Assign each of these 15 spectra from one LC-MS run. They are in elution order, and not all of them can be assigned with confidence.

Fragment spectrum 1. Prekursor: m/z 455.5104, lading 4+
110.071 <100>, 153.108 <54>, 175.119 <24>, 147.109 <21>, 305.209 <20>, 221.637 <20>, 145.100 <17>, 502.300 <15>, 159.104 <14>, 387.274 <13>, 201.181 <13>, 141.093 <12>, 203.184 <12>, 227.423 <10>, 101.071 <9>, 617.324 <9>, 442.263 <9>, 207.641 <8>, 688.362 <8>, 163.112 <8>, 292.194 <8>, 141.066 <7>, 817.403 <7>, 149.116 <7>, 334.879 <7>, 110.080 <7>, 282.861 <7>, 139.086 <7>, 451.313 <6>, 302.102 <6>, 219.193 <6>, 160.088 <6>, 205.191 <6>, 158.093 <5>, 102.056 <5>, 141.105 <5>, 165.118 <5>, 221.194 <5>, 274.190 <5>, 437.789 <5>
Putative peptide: (itraq8)-HK(itraq8)QEADDIVR
Confidence: secure
Explained peaks: 175.119 is y1; 274.190 is y2; 387.274 is y3; 502.300 is y4; 617.324 is y5; 688.362 is y6; 817.403 is y7; 442.263 is b1; 221.637 is b1++; 437.789 is b2++; 292.194 is b2+++; 334.879 is b3+++; 158.093 is y1-NH3; 101.071 is Imm-Q; 102.056 is Imm-E; 110.071 is Imm-H

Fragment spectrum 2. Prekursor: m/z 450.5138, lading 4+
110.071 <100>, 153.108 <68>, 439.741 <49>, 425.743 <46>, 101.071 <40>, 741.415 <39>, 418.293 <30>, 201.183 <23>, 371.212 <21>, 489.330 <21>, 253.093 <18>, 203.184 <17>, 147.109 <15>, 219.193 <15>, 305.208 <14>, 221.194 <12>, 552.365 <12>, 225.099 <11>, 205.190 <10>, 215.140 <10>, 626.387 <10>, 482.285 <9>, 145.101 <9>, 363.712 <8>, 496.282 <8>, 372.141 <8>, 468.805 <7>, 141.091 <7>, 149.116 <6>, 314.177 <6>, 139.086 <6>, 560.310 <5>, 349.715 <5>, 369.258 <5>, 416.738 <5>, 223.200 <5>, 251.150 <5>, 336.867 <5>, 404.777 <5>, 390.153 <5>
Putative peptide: (itraq8)-LAHDHLQQTK(itraq8)
Confidence: secure
Explained peaks: 552.365 is y2; 418.293 is b1; 489.330 is b2; 626.387 is b3; 741.415 is b4; 371.212 is b4++; 439.741 is b5++; 496.282 is b6++; 560.310 is b7++; 225.099 is internal-HD-CO; 251.150 is internal-HL; 253.093 is internal-HD; 390.153 is internal-HDH; 101.071 is Imm-Q; 110.071 is Imm-H; 305.208 is cleaved tag

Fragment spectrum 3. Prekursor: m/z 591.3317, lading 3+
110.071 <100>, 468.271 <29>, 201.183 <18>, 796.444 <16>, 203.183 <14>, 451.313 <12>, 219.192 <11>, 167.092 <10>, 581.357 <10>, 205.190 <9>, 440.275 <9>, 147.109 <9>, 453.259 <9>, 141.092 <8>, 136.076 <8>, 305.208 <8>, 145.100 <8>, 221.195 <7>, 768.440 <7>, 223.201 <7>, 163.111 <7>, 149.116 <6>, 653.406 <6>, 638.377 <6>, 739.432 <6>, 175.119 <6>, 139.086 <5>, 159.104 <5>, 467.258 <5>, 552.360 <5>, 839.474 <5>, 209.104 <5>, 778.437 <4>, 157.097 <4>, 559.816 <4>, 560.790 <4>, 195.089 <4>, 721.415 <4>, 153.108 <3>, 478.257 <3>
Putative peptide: (itraq8)-YIGTGHADTTK(itraq8)
Confidence: secure
Explained peaks: 451.313 is y1; 552.360 is y2; 653.406 is y3; 768.440 is y4; 839.474 is y5; 468.271 is b1; 581.357 is b2; 638.377 is b3; 739.432 is b4; 796.444 is b5; 467.258 is b6++; 721.415 is b4-H2O; 778.437 is b5-H2O; 440.275 is a1; 209.104 is internal-HA; 110.071 is Imm-H; 136.076 is Imm-Y; 305.208 is cleaved tag

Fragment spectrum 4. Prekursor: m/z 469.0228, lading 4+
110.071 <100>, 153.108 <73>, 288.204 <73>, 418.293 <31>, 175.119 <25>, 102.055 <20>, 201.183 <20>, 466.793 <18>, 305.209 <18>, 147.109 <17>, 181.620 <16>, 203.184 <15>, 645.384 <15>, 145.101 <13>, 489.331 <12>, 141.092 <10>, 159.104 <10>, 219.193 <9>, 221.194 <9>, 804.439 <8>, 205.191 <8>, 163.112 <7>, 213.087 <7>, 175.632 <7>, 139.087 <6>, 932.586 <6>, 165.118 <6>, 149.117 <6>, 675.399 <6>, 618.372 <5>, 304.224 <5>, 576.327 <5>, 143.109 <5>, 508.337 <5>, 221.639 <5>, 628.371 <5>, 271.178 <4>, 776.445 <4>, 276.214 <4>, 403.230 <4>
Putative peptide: (itraq8)-IAEGEHPK(itraq8)DIR
Confidence: secure
Explained peaks: 175.119 is y1; 288.204 is y2; 403.230 is y3; 932.586 is y5; 466.793 is y5++; 418.293 is b1; 489.331 is b2; 618.372 is b3; 675.399 is b4; 804.439 is b5; 271.178 is y2-NH3; 776.445 is a5; 645.384 is internal-PK(itraq8)D; 102.055 is Imm-E; 110.071 is Imm-H

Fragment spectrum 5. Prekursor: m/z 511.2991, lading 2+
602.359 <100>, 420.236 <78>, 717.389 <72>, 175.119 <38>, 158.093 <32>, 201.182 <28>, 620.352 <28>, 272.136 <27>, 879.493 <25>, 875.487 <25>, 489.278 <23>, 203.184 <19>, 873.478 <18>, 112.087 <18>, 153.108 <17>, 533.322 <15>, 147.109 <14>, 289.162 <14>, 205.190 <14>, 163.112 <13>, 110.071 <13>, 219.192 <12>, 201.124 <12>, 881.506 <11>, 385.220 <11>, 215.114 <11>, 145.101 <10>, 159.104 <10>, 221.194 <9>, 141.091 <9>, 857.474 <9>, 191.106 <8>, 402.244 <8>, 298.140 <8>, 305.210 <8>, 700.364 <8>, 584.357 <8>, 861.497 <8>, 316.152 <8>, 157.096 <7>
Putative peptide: (itraq8)-DISIGGR
Confidence: probable
Explained peaks: 175.119 is y1; 289.162 is y3; 402.244 is y4; 489.278 is y5; 602.359 is y6; 420.236 is b1; 533.322 is b2; 620.352 is b3; 158.093 is y1-NH3; 215.114 is y2-NH3; 272.136 is y3-NH3; 385.220 is y4-NH3; 584.357 is y6-H2O; 201.124 is internal-IS; 112.087 is Imm-R-NH3; 305.210 is cleaved tag

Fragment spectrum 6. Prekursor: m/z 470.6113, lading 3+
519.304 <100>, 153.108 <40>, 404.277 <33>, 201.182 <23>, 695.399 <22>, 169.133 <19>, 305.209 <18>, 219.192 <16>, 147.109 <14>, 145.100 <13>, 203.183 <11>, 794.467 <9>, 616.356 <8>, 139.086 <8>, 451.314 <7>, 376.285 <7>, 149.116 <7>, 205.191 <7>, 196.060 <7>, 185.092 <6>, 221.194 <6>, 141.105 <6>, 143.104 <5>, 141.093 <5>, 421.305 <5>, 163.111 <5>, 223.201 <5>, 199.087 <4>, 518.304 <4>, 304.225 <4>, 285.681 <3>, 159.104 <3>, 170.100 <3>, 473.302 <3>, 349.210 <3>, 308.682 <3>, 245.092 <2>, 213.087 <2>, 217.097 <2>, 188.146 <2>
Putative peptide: (itraq8)-VDGPTGQK(itraq8)
Confidence: favoured
Alternative assignments: (itraq8)-VDPGTGQK(itraq8) - outside chance
Two adjacent residues could be the other way round.
Explained peaks (first sequence): 451.314 is y1; 404.277 is b1; 519.304 is b2; 376.285 is a1

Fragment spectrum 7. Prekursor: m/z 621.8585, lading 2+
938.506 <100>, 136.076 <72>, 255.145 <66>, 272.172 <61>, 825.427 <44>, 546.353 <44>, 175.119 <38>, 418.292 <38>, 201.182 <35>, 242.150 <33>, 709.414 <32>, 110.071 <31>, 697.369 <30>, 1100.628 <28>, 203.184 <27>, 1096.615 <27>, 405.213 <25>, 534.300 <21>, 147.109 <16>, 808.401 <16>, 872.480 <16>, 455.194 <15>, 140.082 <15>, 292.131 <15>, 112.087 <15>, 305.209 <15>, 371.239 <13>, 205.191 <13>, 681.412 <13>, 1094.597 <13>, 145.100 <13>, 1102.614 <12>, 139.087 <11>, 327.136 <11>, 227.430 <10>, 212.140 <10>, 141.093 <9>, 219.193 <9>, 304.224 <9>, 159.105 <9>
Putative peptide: (itraq8)-LQYYVPR
Confidence: secure
Explained peaks: 175.119 is y1; 272.172 is y2; 371.239 is y3; 534.300 is y4; 697.369 is y5; 825.427 is y6; 418.292 is b1; 546.353 is b2; 709.414 is b3; 872.480 is b4; 255.145 is y2-NH3; 808.401 is y6-NH3; 681.412 is a3; 292.131 is internal-QY; 327.136 is internal-YY; 455.194 is internal-QYY; 112.087 is Imm-R-NH3; 136.076 is Imm-Y

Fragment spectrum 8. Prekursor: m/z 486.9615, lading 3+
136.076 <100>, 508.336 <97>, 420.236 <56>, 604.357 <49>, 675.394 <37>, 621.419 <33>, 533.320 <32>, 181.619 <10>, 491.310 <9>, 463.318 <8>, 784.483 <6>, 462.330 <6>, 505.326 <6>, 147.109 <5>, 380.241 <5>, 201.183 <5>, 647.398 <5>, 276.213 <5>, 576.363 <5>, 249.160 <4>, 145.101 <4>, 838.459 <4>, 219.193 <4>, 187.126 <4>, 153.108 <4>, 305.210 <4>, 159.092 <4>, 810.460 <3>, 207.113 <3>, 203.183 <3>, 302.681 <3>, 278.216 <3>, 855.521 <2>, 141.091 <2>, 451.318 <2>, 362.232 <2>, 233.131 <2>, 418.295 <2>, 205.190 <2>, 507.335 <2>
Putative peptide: (itraq8)-LQEYLGK(itraq8)
Confidence: secure
Explained peaks: 451.318 is y1; 508.336 is y2; 621.419 is y3; 784.483 is y4; 418.295 is b1; 675.394 is b3; 838.459 is b4; 491.310 is y2-NH3; 647.398 is a3; 810.460 is a4; 136.076 is Imm-Y; 305.210 is cleaved tag

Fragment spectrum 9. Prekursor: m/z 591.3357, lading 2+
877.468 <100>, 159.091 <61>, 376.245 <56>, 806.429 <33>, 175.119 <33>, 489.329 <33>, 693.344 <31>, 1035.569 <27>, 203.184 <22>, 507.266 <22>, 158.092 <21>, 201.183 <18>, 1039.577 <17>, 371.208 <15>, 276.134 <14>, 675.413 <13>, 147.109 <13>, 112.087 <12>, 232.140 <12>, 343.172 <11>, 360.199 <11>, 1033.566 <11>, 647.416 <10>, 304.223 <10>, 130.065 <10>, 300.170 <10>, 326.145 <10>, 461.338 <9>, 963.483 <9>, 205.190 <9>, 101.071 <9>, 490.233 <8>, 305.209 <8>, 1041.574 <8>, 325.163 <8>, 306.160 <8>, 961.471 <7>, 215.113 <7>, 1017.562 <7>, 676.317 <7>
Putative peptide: (itraq8)-ALWFQGR
Confidence: secure
Explained peaks: 175.119 is y1; 232.140 is y2; 360.199 is y3; 507.266 is y4; 693.344 is y5; 806.429 is y6; 376.245 is b1; 489.329 is b2; 675.413 is b3; 158.092 is y1-NH3; 215.113 is y2-NH3; 343.172 is y3-NH3; 490.233 is y4-NH3; 676.317 is y5-NH3; 461.338 is a2; 647.416 is a3; 276.134 is internal-FQ; 300.170 is internal-LW; 101.071 is Imm-Q; 112.087 is Imm-R-NH3; 159.091 is Imm-W

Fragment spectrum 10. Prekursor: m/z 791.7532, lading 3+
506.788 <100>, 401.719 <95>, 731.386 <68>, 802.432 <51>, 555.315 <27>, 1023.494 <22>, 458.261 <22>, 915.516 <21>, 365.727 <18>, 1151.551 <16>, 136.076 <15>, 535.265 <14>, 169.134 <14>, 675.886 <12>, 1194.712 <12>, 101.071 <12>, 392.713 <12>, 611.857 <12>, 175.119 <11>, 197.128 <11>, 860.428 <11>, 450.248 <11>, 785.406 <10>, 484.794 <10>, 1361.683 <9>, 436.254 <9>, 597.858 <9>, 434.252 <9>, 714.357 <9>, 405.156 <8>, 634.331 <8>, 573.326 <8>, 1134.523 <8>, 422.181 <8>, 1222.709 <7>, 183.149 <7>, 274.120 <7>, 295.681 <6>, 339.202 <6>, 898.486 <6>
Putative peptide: (itraq8)-ERPDLPPIQYEPVLC(cam)SR
Confidence: secure
Explained peaks: 175.119 is y1; 422.181 is y3; 535.265 is y4; 634.331 is y5; 731.386 is y6; 860.428 is y7; 1023.494 is y8; 1151.551 is y9; 1361.683 is y11; 434.252 is b1; 295.681 is b2++; 802.432 is b4; 401.719 is b4++; 915.516 is b5; 458.261 is b5++; 506.788 is b6++; 555.315 is b7++; 1222.709 is b8; 611.857 is b8++; 675.886 is b9++; 405.156 is y3-NH3; 714.357 is y6-NH3; 1134.523 is y9-NH3; 573.326 is b2-NH3; 785.406 is b4-NH3; 392.713 is b4-H2O++; 898.486 is b5-NH3; 1194.712 is a8; 169.134 is internal-PV-CO; 197.128 is internal-PV; 274.120 is internal-LC(cam); 339.202 is internal-PIQ; 436.254 is internal-PPIQ; 101.071 is Imm-Q; 136.076 is Imm-Y

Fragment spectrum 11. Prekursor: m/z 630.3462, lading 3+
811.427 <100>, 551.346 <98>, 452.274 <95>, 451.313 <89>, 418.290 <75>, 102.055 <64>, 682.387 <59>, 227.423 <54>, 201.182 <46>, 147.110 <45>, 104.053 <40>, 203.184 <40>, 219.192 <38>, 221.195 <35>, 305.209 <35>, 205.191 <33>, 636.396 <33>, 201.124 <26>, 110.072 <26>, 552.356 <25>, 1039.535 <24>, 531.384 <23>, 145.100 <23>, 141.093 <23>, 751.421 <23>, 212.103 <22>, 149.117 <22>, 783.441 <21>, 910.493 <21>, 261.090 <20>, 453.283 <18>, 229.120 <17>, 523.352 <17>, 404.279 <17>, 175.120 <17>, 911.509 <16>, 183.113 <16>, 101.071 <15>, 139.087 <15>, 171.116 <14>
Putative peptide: (itraq8)-FVMEVEVDGQK(itraq8)
Confidence: secure
Explained peaks: 451.313 is y1; 636.396 is y3; 751.421 is y4; 452.274 is b1; 551.346 is b2; 682.387 is b3; 811.427 is b4; 910.493 is b5; 1039.535 is b6; 523.352 is a2; 261.090 is internal-ME; 101.071 is Imm-Q; 102.055 is Imm-E; 104.053 is Imm-M; 305.209 is cleaved tag

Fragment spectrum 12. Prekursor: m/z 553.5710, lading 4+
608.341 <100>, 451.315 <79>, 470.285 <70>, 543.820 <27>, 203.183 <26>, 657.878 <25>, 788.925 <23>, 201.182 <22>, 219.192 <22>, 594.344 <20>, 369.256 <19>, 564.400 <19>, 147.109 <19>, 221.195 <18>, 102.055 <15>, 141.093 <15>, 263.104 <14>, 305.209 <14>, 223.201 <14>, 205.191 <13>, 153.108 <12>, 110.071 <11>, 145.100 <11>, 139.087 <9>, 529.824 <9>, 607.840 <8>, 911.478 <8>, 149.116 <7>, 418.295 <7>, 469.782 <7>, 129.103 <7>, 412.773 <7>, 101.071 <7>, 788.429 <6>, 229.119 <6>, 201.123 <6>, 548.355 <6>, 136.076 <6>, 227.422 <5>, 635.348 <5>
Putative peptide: (itraq8)-K(itraq8)SDFEVFDALK(itraq8)
Confidence: secure
Explained peaks: 451.315 is y1; 564.400 is y2; 369.256 is b1++; 412.773 is b2++; 470.285 is b3++; 543.820 is b4++; 608.341 is b5++; 657.878 is b6++; 788.925 is b8++; 102.055 is Imm-E; 305.209 is cleaved tag

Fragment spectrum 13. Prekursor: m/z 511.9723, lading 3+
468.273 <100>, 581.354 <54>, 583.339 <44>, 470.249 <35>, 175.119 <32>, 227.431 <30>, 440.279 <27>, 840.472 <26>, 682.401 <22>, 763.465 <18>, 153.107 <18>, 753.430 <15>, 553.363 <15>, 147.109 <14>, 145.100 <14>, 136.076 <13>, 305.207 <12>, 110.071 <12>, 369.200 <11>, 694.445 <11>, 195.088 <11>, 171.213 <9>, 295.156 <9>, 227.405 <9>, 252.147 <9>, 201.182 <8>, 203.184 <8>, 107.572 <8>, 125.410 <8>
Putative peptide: (itraq8)-YLLSAVLTGHR
Confidence: secure
Explained peaks: 175.119 is y1; 369.200 is y3; 470.249 is y4; 583.339 is y5; 682.401 is y6; 753.430 is y7; 840.472 is y8; 468.273 is b1; 581.354 is b2; 694.445 is b3; 295.156 is y2-NH3; 763.465 is b4-H2O; 440.279 is a1; 553.363 is a2; 195.088 is internal-GH; 110.071 is Imm-H; 136.076 is Imm-Y

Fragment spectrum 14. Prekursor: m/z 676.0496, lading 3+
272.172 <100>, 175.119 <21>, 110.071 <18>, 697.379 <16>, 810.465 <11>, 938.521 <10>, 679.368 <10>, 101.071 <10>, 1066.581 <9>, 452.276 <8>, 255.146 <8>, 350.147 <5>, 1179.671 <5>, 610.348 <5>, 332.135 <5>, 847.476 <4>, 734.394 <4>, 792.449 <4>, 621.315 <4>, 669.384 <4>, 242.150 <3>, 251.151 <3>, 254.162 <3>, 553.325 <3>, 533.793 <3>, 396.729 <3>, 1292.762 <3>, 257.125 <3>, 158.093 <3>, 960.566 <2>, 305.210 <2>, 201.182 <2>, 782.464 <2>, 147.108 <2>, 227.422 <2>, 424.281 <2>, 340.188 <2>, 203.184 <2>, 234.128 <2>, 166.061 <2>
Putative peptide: (itraq8)-FTGSIQQLIIHPDPR
Confidence: secure
Explained peaks: 175.119 is y1; 272.172 is y2; 621.315 is y5; 734.394 is y6; 847.476 is y7; 960.566 is y8; 452.276 is b1; 553.325 is b2; 610.348 is b3; 697.379 is b4; 810.465 is b5; 938.521 is b6; 1066.581 is b7; 1179.671 is b8; 1292.762 is b9; 158.093 is y1-NH3; 254.162 is y2-H2O; 255.146 is y2-NH3; 679.368 is b4-H2O; 792.449 is b5-H2O; 424.281 is a1; 669.384 is a4; 782.464 is a5; 242.150 is internal-IQ; 251.151 is internal-IH; 257.125 is internal-QQ; 350.147 is internal-HPD; 101.071 is Imm-Q; 110.071 is Imm-H; 305.210 is cleaved tag

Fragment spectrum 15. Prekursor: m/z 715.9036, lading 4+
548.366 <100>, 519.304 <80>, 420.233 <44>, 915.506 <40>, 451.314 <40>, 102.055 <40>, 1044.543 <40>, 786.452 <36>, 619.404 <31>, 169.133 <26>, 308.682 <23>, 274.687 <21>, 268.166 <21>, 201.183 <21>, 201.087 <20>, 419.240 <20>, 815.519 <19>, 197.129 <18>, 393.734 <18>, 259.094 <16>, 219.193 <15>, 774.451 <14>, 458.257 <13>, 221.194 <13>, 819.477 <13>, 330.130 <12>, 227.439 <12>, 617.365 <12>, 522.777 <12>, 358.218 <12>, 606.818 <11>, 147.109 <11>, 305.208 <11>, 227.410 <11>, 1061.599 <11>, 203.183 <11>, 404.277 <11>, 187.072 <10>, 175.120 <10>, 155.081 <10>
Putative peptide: (itraq8)-DVPVAEEVSALFAGELNPVAPK(itraq8)
Confidence: probable
Explained peaks: 451.314 is y1; 548.366 is y2; 274.687 is y2++; 619.404 is y3; 815.519 is y5; 420.233 is b1; 519.304 is b2; 786.452 is b5; 915.506 is b6; 1044.543 is b7; 169.133 is internal-VP-CO; 197.129 is internal-VP; 201.087 is internal-AE; 268.166 is internal-PVA; 330.130 is internal-AEE; 102.055 is Imm-E; 305.208 is cleaved tag

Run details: Sample source (organism): Capra hircus. Recorded for this sample: strain: Anhui white goat; material: ovary; itraq mix: prepubertal and pubertal ovaries. The digest was prepared with trypsin. Spectra were acquired on Q Exactive HF.